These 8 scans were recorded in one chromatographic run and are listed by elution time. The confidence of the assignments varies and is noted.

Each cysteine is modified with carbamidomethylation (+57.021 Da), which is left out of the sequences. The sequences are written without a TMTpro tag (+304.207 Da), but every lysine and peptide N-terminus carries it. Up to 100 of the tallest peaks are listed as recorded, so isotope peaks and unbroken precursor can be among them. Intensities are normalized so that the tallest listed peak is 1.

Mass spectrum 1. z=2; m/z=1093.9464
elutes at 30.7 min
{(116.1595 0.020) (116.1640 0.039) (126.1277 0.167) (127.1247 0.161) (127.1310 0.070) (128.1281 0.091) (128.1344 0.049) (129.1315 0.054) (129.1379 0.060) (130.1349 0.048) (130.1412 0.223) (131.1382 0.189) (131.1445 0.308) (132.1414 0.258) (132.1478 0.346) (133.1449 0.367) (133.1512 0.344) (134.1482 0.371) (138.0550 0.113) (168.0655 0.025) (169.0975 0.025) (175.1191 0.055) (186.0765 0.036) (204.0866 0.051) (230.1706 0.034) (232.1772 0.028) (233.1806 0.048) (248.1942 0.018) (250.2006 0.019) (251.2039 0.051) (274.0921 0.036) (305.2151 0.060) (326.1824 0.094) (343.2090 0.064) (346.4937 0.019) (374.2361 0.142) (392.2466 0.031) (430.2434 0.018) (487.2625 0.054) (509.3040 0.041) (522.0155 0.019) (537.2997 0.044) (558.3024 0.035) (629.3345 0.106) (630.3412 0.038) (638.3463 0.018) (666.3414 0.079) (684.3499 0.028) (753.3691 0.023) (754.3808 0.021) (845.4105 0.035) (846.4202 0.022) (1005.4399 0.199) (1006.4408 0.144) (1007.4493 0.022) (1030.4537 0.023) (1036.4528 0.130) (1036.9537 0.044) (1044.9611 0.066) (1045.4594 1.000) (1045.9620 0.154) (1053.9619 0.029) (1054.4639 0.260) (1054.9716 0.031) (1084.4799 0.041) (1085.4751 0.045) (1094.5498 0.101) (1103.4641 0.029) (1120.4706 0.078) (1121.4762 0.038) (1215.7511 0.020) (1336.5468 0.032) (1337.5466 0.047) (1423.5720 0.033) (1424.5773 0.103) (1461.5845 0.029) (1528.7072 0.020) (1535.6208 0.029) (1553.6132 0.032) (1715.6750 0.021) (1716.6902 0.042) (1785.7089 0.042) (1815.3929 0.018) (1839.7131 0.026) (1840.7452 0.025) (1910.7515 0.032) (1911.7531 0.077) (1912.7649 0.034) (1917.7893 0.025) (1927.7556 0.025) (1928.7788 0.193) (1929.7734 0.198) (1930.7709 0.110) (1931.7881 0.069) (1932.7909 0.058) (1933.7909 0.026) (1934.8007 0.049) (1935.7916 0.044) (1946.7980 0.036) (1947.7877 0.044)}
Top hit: S[Phospho]YESSEDCSEAAGSPAR
ID confidence: 99%
Monoisotopic mass: 2185.8796 Da | Protein: RNA demethylase ALKBH5 (ALKBH5, Q6P6C2)
Fragment matches:
ion	m/z
reporter ion	126.1277
reporter ion	127.1247
reporter ion	127.1310
reporter ion	128.1281
reporter ion	128.1344
reporter ion	129.1315
reporter ion	129.1379
reporter ion	130.1349
reporter ion	130.1412
reporter ion	131.1382
reporter ion	131.1445
reporter ion	132.1414
reporter ion	132.1478
reporter ion	133.1449
reporter ion	133.1512
reporter ion	134.1482
y1	175.1191
whole tag	305.2151
y3-NH3	326.1824
y3	343.2090
y4	430.2434
y5	487.2625
b2-H3PO4	537.2997
y6	558.3024
y7	629.3345
y7 iso1	630.3412
b3-H3PO4	666.3414
b4-H3PO4	753.3691
y9	845.4105
y9 iso1	846.4202
y10	1005.4399
y10 iso1	1006.4408
y10 iso2	1007.4493
prec-H3PO4++	1044.9611
b7-H3PO4	1084.4799
b7-H3PO4 iso1	1085.4751
y11	1120.4706
y11 iso1	1121.4762
y13	1336.5468
y13 iso1	1337.5466
y14	1423.5720
y16	1715.6750
y16 iso1	1716.6902

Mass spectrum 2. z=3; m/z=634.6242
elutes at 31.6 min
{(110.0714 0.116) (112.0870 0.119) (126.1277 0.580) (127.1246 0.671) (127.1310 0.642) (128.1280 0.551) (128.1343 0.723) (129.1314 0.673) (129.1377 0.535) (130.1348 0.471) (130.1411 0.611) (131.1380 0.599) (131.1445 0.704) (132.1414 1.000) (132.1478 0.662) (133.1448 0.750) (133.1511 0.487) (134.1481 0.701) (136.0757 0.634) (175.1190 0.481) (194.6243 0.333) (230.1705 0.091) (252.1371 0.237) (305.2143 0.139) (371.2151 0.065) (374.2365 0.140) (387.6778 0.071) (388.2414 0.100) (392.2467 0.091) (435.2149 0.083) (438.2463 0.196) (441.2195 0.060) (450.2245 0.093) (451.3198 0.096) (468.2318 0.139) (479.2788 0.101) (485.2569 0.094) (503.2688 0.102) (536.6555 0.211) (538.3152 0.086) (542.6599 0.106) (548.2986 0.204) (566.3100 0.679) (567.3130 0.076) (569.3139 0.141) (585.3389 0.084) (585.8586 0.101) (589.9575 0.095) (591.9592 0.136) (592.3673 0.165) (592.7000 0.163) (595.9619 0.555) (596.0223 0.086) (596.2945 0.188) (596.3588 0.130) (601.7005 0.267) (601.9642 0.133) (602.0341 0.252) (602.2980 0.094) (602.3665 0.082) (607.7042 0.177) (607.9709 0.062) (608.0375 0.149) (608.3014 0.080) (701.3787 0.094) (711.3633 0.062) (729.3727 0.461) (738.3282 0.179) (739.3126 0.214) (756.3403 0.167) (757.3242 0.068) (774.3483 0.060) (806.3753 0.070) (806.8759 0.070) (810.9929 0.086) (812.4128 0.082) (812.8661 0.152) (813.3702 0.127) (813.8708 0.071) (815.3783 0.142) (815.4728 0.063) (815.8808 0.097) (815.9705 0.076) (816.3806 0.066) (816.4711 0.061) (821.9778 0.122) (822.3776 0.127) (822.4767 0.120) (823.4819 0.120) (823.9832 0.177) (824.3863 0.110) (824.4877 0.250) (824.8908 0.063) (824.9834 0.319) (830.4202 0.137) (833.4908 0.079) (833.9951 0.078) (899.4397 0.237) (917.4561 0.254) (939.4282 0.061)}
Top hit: SSSYTSIS[Phospho]SDDGRR
ID confidence: 50%
Could also be: SSSYTSISS[Phospho]DDGRR (50%)
Too few site-determining ions to place the modification firmly.
Protein: NK-tumor recognition protein (NKTR, P30414)
Fragment matches (first sequence):
ion	m/z
imm. R-NH3	112.0870
reporter ion	126.1277
reporter ion	127.1246
reporter ion	127.1310
reporter ion	128.1280
reporter ion	128.1343
reporter ion	129.1314
reporter ion	129.1377
reporter ion	130.1348
reporter ion	130.1411
reporter ion	131.1380
reporter ion	131.1445
reporter ion	132.1414
reporter ion	132.1478
reporter ion	133.1448
reporter ion	133.1511
reporter ion	134.1481
imm. Y	136.0757
y1	175.1190
y3++	194.6243
y4++	252.1371
whole tag	305.2143
y3-NH3	371.2151
y7-H3PO4++	387.6778
y3	388.2414
b1	392.2467
b2	479.2788
y4-H2O	485.2569
y4	503.2688
a3	538.3152
b3-H2O	548.2986
b3	566.3100
b3 iso1	567.3130
prec-H3PO4+++	601.9642
prec-H3PO4+++ iso1	602.2980
a4	701.3787
b4-H2O	711.3633
b4	729.3727
y7-H3PO4	774.3483
b5-H2O	812.4128
b5	830.4202
b6-H2O	899.4397
b6	917.4561

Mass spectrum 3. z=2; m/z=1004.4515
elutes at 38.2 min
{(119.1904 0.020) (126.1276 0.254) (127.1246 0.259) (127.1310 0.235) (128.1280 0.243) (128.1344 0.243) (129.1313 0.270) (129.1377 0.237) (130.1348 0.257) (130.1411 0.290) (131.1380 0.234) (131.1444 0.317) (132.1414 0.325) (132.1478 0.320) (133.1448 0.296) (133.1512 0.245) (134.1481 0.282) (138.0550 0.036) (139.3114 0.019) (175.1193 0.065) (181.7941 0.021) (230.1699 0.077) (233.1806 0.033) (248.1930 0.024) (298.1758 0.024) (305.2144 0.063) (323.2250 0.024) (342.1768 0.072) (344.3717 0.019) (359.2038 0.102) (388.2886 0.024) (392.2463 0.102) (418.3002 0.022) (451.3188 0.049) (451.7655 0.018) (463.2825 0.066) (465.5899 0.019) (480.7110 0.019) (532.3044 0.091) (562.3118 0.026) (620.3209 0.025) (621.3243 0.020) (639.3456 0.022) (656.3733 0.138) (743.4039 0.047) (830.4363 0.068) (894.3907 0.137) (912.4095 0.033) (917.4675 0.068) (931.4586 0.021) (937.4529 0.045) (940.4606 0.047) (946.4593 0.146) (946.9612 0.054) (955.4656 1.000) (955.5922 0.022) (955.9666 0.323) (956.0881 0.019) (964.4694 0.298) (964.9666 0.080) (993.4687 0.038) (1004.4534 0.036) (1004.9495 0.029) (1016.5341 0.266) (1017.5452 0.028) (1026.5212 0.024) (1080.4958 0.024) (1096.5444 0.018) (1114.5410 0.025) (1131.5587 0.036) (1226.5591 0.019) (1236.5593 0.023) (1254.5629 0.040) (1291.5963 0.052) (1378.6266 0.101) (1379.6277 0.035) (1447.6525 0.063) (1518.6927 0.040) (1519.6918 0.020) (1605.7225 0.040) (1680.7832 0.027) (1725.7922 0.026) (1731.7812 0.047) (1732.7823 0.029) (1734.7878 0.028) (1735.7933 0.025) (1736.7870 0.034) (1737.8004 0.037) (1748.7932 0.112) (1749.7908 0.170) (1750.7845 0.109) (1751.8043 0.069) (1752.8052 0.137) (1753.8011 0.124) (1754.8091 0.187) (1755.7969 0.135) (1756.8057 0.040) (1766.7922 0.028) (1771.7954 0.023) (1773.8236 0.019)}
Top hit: SAS[Phospho]SCDVSSSPSLPSR
ID confidence: 98%
Monoisotopic mass: 2006.8941 Da | Protein: GATOR1 complex protein DEPDC5 (DEPDC5, O75140)
Fragment matches:
ion	m/z
reporter ion	126.1276
reporter ion	127.1246
reporter ion	127.1310
reporter ion	128.1280
reporter ion	128.1344
reporter ion	129.1313
reporter ion	129.1377
reporter ion	130.1348
reporter ion	130.1411
reporter ion	131.1380
reporter ion	131.1444
reporter ion	132.1414
reporter ion	132.1478
reporter ion	133.1448
reporter ion	133.1512
reporter ion	134.1481
y1	175.1193
internal-PSL	298.1758
whole tag	305.2144
y3-NH3	342.1768
y3	359.2038
b1	392.2463
b2	463.2825
b3-H3PO4	532.3044
y6-NH3	639.3456
y6	656.3733
y7	743.4039
y8	830.4363
b6-H3PO4	894.3907
y9	917.4675
prec-H3PO4++	955.4656
prec-H3PO4++ iso1	955.9666
b7-H3PO4	993.4687
prec++	1004.4534
prec++ iso1	1004.9495
y10	1016.5341
y10 iso1	1017.5452
b8-H3PO4	1080.4958
y11-NH3	1114.5410
y11	1131.5587
b10-H3PO4	1254.5629
y12	1291.5963
y13	1378.6266
y13 iso1	1379.6277
y14-H3PO4	1447.6525
y15-H3PO4	1518.6927
y15-H3PO4 iso1	1519.6918

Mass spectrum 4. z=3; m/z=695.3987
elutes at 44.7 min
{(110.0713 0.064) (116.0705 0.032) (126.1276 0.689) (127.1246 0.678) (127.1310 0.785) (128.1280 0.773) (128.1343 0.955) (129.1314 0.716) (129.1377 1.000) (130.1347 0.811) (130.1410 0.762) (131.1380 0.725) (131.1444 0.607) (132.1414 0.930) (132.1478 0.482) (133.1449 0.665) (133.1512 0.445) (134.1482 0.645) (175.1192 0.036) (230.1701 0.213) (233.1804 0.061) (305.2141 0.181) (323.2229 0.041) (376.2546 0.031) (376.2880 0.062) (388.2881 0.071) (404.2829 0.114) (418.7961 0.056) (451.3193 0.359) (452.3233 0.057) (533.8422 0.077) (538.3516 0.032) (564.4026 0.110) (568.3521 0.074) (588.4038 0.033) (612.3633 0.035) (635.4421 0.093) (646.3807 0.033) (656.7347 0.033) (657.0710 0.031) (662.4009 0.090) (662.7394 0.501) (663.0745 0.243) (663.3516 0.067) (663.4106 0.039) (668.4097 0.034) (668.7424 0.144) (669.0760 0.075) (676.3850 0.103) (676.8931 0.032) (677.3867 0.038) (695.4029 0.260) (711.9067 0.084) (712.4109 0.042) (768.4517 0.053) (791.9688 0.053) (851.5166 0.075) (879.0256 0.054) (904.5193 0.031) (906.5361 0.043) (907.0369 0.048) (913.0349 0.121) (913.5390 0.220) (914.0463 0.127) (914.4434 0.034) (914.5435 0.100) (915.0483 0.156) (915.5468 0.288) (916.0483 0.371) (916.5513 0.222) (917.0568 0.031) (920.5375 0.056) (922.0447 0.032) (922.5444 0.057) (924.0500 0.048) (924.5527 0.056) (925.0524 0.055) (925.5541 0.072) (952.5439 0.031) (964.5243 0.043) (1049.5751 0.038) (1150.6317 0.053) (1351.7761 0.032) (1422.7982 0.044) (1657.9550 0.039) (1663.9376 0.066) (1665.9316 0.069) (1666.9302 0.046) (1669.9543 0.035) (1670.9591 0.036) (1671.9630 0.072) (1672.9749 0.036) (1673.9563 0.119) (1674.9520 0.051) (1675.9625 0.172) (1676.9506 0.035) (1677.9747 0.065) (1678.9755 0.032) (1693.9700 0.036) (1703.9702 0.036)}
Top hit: VKTES[Phospho]SEALK
ID confidence: 99%
Monoisotopic mass: 2083.1748 Da | Protein: Microtubule-associated protein 1A (MAP1A, P78559)
Fragment matches:
ion	m/z
reporter ion	126.1276
reporter ion	127.1246
reporter ion	127.1310
reporter ion	128.1280
reporter ion	128.1343
reporter ion	129.1314
reporter ion	129.1377
reporter ion	130.1347
reporter ion	130.1410
reporter ion	131.1380
reporter ion	131.1444
reporter ion	132.1414
reporter ion	132.1478
reporter ion	133.1449
reporter ion	133.1512
reporter ion	134.1482
whole tag	305.2141
a1	376.2880
b1	404.2829
b2++	418.7961
y1	451.3193
y1 iso1	452.3233
b4++	533.8422
y2	564.4026
b5-H3PO4++	568.3521
y3	635.4421
prec-H3PO4+++	662.7394
prec-H3PO4+++ iso1	663.0745
prec-H3PO4+++ iso2	663.4106
b7-H3PO4++	676.3850
b7-H3PO4++ iso1	676.8931
prec+++	695.4029
b8-H3PO4++	711.9067
b8-H3PO4++ iso1	712.4109
b9-H3PO4++	768.4517
y9-H3PO4++	791.9688
y5	851.5166
y6-H3PO4	920.5375
y7-H3PO4	1049.5751
y8-H3PO4	1150.6317
b7-H3PO4	1351.7761
b8-H3PO4	1422.7982

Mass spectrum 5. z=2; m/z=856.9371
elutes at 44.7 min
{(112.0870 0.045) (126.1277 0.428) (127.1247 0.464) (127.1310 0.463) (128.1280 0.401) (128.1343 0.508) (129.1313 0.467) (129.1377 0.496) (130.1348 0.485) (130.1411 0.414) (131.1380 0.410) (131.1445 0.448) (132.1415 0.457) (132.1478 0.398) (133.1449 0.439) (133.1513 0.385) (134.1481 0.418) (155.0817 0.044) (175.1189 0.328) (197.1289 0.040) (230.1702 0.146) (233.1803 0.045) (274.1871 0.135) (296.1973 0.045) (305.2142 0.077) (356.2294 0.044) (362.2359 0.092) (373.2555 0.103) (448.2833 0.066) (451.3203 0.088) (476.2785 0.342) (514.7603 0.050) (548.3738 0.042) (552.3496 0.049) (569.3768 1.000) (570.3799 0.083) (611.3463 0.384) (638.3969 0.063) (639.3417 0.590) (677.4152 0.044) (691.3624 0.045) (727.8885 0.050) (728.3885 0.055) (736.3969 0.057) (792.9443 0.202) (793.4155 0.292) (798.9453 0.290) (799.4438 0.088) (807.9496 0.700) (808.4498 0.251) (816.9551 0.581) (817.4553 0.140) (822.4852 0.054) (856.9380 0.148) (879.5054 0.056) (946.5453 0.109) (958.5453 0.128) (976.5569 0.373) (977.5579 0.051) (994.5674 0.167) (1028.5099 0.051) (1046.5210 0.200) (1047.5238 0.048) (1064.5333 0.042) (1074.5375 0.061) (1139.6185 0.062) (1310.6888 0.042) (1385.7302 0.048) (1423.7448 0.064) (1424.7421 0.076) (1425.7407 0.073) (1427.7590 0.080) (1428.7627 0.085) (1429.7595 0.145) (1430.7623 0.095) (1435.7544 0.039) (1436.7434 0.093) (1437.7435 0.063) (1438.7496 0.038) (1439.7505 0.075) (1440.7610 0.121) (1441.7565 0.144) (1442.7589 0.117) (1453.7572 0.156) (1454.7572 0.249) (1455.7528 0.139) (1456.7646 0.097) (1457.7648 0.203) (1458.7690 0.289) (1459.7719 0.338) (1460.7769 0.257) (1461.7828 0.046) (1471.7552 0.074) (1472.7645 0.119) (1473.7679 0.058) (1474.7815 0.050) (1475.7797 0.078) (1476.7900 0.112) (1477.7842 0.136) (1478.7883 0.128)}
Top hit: GNYPGPSS[Phospho]PVVVR
ID confidence: 95%
Monoisotopic mass: 1711.8619 Da | Protein: Unconventional myosin-IXa (MYO9A, B2RTY4)
Fragment matches:
ion	m/z
imm. R-NH3	112.0870
reporter ion	126.1277
reporter ion	127.1247
reporter ion	127.1310
reporter ion	128.1280
reporter ion	128.1343
reporter ion	129.1313
reporter ion	129.1377
reporter ion	130.1348
reporter ion	130.1411
reporter ion	131.1380
reporter ion	131.1445
reporter ion	132.1415
reporter ion	132.1478
reporter ion	133.1449
reporter ion	133.1513
reporter ion	134.1481
internal-PG	155.0817
y1	175.1189
internal-PV	197.1289
y2	274.1871
internal-PVV	296.1973
whole tag	305.2142
y3-NH3	356.2294
b1	362.2359
y3	373.2555
a2	448.2833
b2	476.2785
y5-NH3	552.3496
y5	569.3768
y5 iso1	570.3799
a3	611.3463
y6-H3PO4	638.3969
b3	639.3417
b4	736.3969
b5	793.4155
prec-H3PO4++	807.9496
prec-H3PO4++ iso1	808.4498
y8-H3PO4	822.4852
prec++	856.9380
y9-H3PO4	879.5054
y10-H3PO4	976.5569
y10-H3PO4 iso1	977.5579
b8-H3PO4	1046.5210
b8-H3PO4 iso1	1047.5238
y10	1074.5375
y11-H3PO4	1139.6185

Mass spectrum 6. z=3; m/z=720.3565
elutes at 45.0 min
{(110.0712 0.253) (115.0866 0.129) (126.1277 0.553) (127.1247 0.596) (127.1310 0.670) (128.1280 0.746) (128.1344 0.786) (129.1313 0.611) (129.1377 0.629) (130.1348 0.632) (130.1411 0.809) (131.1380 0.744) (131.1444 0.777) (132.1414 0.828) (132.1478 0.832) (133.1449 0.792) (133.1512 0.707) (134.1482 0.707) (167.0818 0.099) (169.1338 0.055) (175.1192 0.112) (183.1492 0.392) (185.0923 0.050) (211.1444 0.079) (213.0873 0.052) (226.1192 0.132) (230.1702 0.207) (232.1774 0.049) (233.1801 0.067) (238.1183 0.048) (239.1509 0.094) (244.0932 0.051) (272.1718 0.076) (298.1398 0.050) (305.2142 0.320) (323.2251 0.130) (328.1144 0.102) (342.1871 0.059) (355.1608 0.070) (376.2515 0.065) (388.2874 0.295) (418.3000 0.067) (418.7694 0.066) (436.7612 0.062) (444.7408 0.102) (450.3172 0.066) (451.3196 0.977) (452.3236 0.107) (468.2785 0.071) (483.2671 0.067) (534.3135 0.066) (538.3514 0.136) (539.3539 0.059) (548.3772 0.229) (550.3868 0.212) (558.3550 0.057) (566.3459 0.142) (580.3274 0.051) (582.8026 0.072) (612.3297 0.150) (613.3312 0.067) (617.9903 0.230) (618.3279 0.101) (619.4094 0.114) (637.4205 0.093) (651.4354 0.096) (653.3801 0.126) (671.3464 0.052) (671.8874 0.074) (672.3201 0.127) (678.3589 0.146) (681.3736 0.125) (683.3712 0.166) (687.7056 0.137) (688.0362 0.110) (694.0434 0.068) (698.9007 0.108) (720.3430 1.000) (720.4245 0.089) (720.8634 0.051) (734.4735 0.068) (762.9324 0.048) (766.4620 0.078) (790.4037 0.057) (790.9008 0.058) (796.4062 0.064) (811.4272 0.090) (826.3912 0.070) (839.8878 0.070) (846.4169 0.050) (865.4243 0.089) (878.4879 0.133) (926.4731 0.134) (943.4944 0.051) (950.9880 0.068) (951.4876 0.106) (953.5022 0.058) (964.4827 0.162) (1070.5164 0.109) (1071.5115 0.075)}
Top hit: YSGAQDSGIGS[Phospho]DSVK
ID confidence: 75%
Could also be: YSGAQDSGIGSDS[Phospho]VK (20%)
Too few site-determining ions to place the modification firmly.
Protein: Intermembrane lipid transfer protein VPS13B (VPS13B, Q7Z7G8)
Fragment matches (first sequence):
ion	m/z
reporter ion	126.1277
reporter ion	127.1247
reporter ion	127.1310
reporter ion	128.1280
reporter ion	128.1344
reporter ion	129.1313
reporter ion	129.1377
reporter ion	130.1348
reporter ion	130.1411
reporter ion	131.1380
reporter ion	131.1444
reporter ion	132.1414
reporter ion	132.1478
reporter ion	133.1449
reporter ion	133.1512
reporter ion	134.1482
whole tag	305.2142
y1	451.3196
y1 iso1	452.3236
b1	468.2785
y2	550.3868
b3	612.3297
b3 iso1	613.3312
y3-H2O	619.4094
y3	637.4205
b4	683.3712
prec-H3PO4+++	687.7056
prec-H3PO4+++ iso1	688.0362
b5	811.4272
y6-H3PO4	878.4879
b8	1070.5164
b8 iso1	1071.5115

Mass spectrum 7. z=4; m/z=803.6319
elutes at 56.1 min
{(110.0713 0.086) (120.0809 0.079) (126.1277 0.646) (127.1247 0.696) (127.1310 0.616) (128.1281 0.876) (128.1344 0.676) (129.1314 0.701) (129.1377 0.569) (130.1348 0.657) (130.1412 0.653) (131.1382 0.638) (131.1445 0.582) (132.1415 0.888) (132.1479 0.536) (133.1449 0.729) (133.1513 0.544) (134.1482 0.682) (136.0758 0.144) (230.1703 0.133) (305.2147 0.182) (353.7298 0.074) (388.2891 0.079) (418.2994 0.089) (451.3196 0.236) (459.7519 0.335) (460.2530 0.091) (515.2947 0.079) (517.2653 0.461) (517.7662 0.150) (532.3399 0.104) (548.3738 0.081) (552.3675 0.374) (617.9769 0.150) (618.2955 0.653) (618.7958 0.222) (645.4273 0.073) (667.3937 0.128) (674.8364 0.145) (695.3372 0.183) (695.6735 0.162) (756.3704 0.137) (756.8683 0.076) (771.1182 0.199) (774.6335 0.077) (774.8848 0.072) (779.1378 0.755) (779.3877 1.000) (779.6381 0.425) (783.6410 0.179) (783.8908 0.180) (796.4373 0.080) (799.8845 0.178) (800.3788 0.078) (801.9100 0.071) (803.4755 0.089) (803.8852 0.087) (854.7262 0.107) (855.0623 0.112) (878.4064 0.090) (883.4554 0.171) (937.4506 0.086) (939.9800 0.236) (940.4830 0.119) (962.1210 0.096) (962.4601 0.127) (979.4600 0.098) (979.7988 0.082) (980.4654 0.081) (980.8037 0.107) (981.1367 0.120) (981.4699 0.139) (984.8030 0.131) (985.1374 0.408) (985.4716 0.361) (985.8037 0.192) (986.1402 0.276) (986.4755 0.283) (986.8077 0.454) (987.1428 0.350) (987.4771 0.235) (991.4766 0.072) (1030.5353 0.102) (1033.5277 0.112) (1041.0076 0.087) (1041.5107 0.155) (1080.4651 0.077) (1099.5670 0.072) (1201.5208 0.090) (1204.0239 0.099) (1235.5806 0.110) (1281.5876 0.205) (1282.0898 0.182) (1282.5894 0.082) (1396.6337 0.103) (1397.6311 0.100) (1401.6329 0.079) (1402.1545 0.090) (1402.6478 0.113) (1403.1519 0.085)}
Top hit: LNRDDDSDLYSPRYS[Phospho]FSEDTK
ID confidence: 90%
Monoisotopic mass: 3210.5004 Da
Fragment matches:
ion	m/z
imm. F	120.0809
reporter ion	126.1277
reporter ion	127.1247
reporter ion	127.1310
reporter ion	128.1281
reporter ion	128.1344
reporter ion	129.1314
reporter ion	129.1377
reporter ion	130.1348
reporter ion	130.1412
reporter ion	131.1382
reporter ion	131.1445
reporter ion	132.1415
reporter ion	132.1479
reporter ion	133.1449
reporter ion	133.1513
reporter ion	134.1482
imm. Y	136.0758
whole tag	305.2147
b1	418.2994
y1	451.3196
b5++	459.7519
b5++ iso1	460.2530
b6++	517.2653
b6++ iso1	517.7662
b2	532.3399
y2	552.3675
b13+++	617.9769
b8++	618.2955
b8++ iso1	618.7958
y3	667.3937
b9++	674.8364
b10++	756.3704
b10++ iso1	756.8683
prec-H3PO4++++	779.1378
prec-H3PO4++++ iso1	779.3877
prec-H3PO4++++ iso2	779.6381
y4	796.4373
b11++	799.8845
b11++ iso1	800.3788
y11-H3PO4++	801.9100
y13-H3PO4++	939.9800
y13-H3PO4++ iso1	940.4830
y6	1030.5353
b6	1033.5277
y15-H3PO4++	1041.0076
y15-H3PO4++ iso1	1041.5107
y7-H3PO4	1099.5670
b8	1235.5806
b19-H3PO4++	1281.5876
b19-H3PO4++ iso1	1282.0898
b19-H3PO4++ iso2	1282.5894

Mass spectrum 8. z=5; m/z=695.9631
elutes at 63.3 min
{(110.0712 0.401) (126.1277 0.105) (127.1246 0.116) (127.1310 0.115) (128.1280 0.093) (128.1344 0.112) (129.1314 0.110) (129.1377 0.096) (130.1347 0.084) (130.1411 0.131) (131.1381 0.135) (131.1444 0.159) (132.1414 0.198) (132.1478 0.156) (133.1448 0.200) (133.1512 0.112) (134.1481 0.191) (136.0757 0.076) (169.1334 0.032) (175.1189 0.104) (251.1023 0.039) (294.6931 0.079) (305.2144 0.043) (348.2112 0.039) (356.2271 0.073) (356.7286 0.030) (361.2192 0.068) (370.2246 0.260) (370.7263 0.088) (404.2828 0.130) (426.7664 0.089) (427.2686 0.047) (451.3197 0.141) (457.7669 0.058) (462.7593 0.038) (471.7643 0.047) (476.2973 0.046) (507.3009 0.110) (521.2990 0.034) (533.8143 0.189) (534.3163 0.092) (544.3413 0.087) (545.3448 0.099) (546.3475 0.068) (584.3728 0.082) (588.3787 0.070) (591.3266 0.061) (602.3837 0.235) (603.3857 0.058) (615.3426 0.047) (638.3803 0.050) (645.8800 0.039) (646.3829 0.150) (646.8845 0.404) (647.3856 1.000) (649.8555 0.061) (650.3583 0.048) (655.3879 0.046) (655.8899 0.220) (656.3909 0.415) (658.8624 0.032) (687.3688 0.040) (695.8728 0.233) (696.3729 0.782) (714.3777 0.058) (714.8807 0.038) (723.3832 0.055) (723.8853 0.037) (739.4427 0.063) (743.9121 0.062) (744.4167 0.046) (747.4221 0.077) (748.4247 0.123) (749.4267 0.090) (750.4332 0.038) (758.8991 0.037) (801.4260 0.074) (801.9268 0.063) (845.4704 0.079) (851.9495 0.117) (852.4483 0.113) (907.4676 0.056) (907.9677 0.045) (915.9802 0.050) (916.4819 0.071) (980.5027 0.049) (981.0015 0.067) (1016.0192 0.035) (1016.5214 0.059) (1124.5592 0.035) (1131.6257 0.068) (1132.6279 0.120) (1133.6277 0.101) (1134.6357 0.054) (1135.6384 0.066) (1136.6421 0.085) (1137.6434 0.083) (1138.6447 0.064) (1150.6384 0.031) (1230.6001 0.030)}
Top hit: VPTHIVDYSEAEQTDEELREEIHK
ID confidence: 99%
Monoisotopic mass: 3474.7764 Da | Protein: Mitochondrial Rho GTPase 2 (RHOT2, Q8IXI1)
Fragment matches:
ion	m/z
imm. H	110.0712
reporter ion	126.1277
reporter ion	127.1246
reporter ion	127.1310
reporter ion	128.1280
reporter ion	128.1344
reporter ion	129.1314
reporter ion	129.1377
reporter ion	130.1347
reporter ion	130.1411
reporter ion	131.1381
reporter ion	131.1444
reporter ion	132.1414
reporter ion	132.1478
reporter ion	133.1448
reporter ion	133.1512
reporter ion	134.1481
imm. Y	136.0757
y2++	294.6931
whole tag	305.2144
b4-H2O++	361.2192
b4++	370.2246
b4++ iso1	370.7263
b1	404.2828
b5++	426.7664
b5++ iso1	427.2686
y1	451.3197
y5-NH3++	471.7643
b6++	476.2973
b7++	533.8143
b7++ iso1	534.3163
b3-H2O	584.3728
y2	588.3787
b3	602.3837
b3 iso1	603.3857
b8++	615.3426
b9-H2O++	649.8555
b9-H2O++ iso1	650.3583
b9++	658.8624
b10-H2O++	714.3777
b10-H2O++ iso1	714.8807
b10++	723.3832
b10++ iso1	723.8853
b4	739.4427
y9++	743.9121
y9++ iso1	744.4167
b11++	758.8991
y10++	801.4260
y10++ iso1	801.9268
y11++	851.9495
y11++ iso1	852.4483
y12-NH3++	907.4676
y12-NH3++ iso1	907.9677
y12++	915.9802
y12++ iso1	916.4819
y13++	980.5027
y13++ iso1	981.0015
y14++	1016.0192
y14++ iso1	1016.5214

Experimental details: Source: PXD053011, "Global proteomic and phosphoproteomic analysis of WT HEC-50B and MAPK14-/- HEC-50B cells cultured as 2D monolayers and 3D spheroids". The sample was prepared from Homo sapiens. Experimental condition: strain: HEC-50B; material: cells; time: 12 days culture; extract: phosphopeptides (Fe-NTA enrichment); mixed conditions: wild type and MAPK14 knockout, 2D monolayer and 3D spheroid; fraction: 1. Cleavage enzyme: trypsin. Recorded with HCD fragmentation (instrument: Orbitrap Exploris 480).